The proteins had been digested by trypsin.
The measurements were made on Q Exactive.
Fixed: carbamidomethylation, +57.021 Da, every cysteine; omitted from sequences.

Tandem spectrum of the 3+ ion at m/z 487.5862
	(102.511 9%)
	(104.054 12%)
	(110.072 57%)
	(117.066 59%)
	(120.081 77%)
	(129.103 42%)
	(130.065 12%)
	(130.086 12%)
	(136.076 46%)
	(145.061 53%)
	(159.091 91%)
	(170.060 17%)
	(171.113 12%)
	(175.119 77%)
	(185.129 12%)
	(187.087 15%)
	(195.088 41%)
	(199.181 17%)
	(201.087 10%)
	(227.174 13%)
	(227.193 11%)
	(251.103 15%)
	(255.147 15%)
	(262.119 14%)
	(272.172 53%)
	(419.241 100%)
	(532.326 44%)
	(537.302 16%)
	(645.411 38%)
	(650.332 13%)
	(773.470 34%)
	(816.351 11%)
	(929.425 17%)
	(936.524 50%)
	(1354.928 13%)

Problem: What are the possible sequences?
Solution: SGWGHYQLIFPR
Match probability: 99%

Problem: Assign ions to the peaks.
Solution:
y(3)+	419.241
imm W	159.091
y(1)+	175.119
imm F	120.081
a(2)+	117.066
imm H	110.072
y(2)+	272.172
b(2)+	145.061
y(7)+	936.524
imm Y	136.076
y(4)+	532.326
internal-GH	195.088
y(5)+	645.411
y(6)+	773.470
internal-LI-CO	199.181
b(8)+	929.425
y(8)++	537.302
y(2)-NH3+	255.147
internal-LI	227.174
y(10)-NH3++	650.332
b(7)+	816.351

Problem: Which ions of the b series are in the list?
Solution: b2, b7 and b8.

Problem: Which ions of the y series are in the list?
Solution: y1, y2, y3, y4, y5, y6, y7 and y8.

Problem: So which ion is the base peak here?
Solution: The ion observed at m/z 419.241 is y(3)+. It represents the last 3 residues (FPR), charge 1+.

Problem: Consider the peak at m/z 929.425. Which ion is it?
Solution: m/z 929.425 represents b(8)+, namely the first 8 residues (SGWGHYQL), charge 1+.